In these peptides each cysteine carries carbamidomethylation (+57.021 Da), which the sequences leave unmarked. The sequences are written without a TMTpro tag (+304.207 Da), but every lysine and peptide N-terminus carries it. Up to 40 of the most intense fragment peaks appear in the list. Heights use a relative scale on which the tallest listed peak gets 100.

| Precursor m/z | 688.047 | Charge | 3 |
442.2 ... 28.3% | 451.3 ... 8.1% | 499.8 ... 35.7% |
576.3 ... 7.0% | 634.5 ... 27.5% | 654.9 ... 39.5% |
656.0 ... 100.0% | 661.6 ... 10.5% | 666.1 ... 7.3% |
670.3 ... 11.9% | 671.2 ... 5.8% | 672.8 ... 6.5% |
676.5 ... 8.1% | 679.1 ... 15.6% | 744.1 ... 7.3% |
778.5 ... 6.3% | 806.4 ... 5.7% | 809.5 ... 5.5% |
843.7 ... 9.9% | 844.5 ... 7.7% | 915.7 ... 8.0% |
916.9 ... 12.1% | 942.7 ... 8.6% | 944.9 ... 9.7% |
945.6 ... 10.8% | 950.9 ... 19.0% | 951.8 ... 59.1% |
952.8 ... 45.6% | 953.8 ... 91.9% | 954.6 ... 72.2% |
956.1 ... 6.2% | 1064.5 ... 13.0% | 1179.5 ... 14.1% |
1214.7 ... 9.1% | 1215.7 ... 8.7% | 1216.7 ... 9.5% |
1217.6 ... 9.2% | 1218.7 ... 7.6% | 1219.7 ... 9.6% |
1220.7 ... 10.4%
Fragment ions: y1 = 451.3, y2++ = 442.2, y3++ = 499.8, y9++ = 744.1, b3 = 576.3, b5 = 778.5, b9 = 1064.5, b10 = 1179.5, b11++ = 806.4
Top candidate: AAEDSGGGDDKK [0.99]
Explained intensity: 16%
Taxon: Homo sapiens
Measured neutral mass: 2061.119 Da

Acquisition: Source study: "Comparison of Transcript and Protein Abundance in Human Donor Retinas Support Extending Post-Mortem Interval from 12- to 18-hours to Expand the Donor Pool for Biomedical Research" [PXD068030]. The sample material stems from Homo sapiens. The sample: material: retina (macular punch inferior to fovea); mixed in multiplex: post-mortem interval 12 h and 18 h, 7 donors; fraction: high pH fraction 22% acetonitrile. The peptides result from digestion with trypsin. How were the spectra acquired? On Orbitrap Eclipse, using CID. Expect fragment mass errors of up to 0.5 m/z.